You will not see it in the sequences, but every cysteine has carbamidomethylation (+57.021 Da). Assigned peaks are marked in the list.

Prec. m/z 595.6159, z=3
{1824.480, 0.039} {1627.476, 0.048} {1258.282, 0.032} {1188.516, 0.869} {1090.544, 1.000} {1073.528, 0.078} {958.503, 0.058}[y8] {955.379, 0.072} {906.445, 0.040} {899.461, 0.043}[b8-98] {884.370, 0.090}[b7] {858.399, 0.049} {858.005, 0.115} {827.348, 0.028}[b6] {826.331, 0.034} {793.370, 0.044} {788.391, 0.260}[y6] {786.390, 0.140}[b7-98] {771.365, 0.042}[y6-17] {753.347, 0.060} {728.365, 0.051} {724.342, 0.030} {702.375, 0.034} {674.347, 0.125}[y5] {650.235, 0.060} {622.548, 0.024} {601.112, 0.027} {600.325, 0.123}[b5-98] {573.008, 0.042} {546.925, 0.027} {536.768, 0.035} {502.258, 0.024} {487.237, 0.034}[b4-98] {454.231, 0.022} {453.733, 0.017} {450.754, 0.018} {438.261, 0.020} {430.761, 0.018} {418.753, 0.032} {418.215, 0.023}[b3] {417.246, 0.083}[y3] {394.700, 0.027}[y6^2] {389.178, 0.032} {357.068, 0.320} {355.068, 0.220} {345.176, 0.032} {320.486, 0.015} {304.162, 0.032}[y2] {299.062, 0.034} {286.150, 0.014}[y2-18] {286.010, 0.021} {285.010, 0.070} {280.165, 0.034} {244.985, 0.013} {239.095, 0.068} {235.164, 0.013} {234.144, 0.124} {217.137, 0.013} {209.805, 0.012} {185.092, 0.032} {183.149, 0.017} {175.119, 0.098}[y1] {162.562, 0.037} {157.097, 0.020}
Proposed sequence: FRNS(ph)IEGLNQEIER
Estimated confidence: 99%
Elemental formula: C72H118N23O28P
Monoisotopic mass: 1783.8254 Da
Residues whose order the peaks leave open: F1-N3, S4-E6, Q10-E11

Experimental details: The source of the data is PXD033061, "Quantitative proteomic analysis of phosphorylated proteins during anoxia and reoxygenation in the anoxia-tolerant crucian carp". Taxonomy: Carassius carassius. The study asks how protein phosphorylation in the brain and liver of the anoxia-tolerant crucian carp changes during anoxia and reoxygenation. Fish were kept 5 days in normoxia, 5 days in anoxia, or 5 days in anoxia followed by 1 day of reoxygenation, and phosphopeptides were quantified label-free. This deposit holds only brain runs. Conditions of this sample: material: brain; extract: phosphopeptides (TiO2 enrichment). The proteins had been digested by trypsin. The spectra were recorded on Q Exactive.